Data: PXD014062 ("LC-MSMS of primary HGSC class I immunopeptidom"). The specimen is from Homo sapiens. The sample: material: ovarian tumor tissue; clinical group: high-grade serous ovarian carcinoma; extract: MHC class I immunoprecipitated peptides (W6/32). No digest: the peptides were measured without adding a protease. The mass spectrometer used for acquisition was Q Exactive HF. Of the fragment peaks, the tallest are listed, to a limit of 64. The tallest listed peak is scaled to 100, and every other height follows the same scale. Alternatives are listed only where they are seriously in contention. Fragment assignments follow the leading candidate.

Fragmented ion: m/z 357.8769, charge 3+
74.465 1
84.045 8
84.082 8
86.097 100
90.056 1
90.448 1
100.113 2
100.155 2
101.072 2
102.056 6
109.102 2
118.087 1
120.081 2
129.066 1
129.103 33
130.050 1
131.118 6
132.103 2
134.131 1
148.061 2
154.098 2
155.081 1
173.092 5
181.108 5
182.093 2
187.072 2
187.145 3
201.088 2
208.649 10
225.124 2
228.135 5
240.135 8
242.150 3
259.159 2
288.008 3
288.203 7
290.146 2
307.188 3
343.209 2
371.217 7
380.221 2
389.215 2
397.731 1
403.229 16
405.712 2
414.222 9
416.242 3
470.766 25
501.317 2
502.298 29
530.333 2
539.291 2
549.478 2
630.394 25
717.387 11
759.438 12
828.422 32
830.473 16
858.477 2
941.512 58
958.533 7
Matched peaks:
132.103 → y1 +L
288.203 → y2 +R
403.229 → y3 +D
502.298 → y4 +V
630.394 → y5 +K
759.438 → y6 +E
380.221 → y6 2+
830.473 → y7 +A
958.533 → y8 +Q
242.150 → b2 +IQ
470.766 → b8 2+
307.188 → y5-NH3 2+
371.217 → y6-H2O 2+
941.512 → y8-NH3
225.124 → b2-NH3
173.092 → int(AE-CO)
201.088 → int(AE)
84.045 → immonium E-H2O
84.082 → immonium K-NH3
86.097 → immonium L/I
101.072 → immonium Q
102.056 → immonium E
Peptide candidates:
  IQAEKVDRL - 0.99
Intensity explained: 66% | Backbone bonds with an ion: 8 of 8 | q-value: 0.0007 | Protein: Dynein regulatory complex protein 11 (IQCA1, Q86XH1) | Stretches of unproven order: none